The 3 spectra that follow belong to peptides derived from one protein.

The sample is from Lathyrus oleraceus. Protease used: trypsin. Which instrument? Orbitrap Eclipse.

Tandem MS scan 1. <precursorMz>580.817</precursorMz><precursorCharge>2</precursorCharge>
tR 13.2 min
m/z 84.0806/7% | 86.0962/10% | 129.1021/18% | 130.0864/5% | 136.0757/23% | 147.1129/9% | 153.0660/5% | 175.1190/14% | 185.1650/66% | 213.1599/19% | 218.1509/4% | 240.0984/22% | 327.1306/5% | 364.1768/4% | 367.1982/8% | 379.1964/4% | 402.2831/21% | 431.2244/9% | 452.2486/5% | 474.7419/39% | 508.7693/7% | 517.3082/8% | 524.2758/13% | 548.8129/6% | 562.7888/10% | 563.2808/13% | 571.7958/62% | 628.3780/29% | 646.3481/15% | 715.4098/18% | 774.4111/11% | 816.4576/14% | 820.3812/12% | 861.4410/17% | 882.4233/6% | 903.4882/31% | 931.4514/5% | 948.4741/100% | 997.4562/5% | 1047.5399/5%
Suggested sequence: LVSSQEDVRK (prob. 99%)
Annotation:
- 147.1129: y1
- 402.2831: y3
- 517.3082: y4
- 646.3481: y5
- 774.4111: y6
- 861.4410: y7
- 431.2244: y7^2+
- 948.4741: y8
- 474.7419: y8^2+
- 1047.5399: y9
- 524.2758: y9^2+
- 213.1599: b2
- 129.1021: y1-18
- 130.0864: y1-17
- 379.1964: y6-17^2+
- 931.4514: y8-17
- 185.1650: a2
- 84.0806: immonium K-17
- 86.0962: immonium L/I

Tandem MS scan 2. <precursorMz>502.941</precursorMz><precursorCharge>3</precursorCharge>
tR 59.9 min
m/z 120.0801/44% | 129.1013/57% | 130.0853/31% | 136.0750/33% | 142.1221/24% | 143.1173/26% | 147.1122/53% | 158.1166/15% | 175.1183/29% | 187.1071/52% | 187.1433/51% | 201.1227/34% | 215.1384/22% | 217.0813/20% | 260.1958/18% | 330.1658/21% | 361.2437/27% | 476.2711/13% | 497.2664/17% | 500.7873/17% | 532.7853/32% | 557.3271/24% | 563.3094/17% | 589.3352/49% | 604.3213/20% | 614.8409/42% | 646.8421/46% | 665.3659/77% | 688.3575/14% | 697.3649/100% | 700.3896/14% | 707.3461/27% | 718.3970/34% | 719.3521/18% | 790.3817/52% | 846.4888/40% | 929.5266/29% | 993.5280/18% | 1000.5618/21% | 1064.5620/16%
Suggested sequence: ITDLAM(+15.99)KELDTLK (prob. 99%)
Annotation:
- 147.1122: y1
- 260.1958: y2
- 361.2437: y3
- 476.2711: y4
- 718.3970: y6
- 846.4888: y7
- 993.5280: y8
- 497.2664: y8^2+
- 1064.5620: y9
- 532.7853: y9^2+
- 646.8421: y11^2+
- 697.3649: y12^2+
- 215.1384: b2
- 330.1658: b3
- 129.1013: y1-18
- 130.0853: y1-17
- 700.3896: y6-18
- 929.5266: y8-64
- 1000.5618: y9-64
- 500.7873: y9-64^2+
- 614.8409: y11-64^2+
- 665.3659: y12-64^2+
- 688.3575: y12-18^2+
- 187.1433: a2
- 217.0813: int TD

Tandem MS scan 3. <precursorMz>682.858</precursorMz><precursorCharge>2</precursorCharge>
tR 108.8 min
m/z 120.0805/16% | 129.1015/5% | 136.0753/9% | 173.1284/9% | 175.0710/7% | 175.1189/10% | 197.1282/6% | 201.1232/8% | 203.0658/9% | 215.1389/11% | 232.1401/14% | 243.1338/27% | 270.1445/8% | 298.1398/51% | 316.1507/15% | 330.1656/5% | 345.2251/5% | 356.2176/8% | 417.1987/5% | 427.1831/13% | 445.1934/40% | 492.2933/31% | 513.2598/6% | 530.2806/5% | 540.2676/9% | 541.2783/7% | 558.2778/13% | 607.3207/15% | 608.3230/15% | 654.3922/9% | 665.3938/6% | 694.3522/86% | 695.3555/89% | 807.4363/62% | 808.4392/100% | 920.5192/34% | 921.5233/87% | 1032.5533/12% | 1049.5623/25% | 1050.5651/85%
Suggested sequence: DSIELISDFLGR (prob. 99%)
Annotation:
- 175.1189: y1
- 232.1401: y2
- 345.2251: y3
- 492.2933: y4
- 607.3207: y5
- 694.3522: y6
- 807.4363: y7
- 920.5192: y8
- 1049.5623: y9
- 203.0658: b2
- 316.1507: b3
- 445.1934: b4
- 558.2778: b5
- 298.1398: b3-18
- 427.1831: b4-18
- 540.2676: b5-18
- 175.0710: a2
- 417.1987: a4
- 530.2806: a5
- 173.1284: int SI-28
- 201.1232: int SI
- 215.1389: int IE-28
- 243.1338: int IE
- 330.1656: int SIE
- 356.2176: int IEL
- 120.0805: immonium F

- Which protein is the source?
  Peptidase M3A/M3B catalytic domain-containing protein (KIW84_052828, A0A9D5AHY9, Pisum sativum).

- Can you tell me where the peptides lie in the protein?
  LVSSQEDVRK (122-131), ITDLAMKELDTLK (335-347), DSIELISDFLGR (681-692).

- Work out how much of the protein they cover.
  The coverage comes to 35 of 709 residues, or 5%.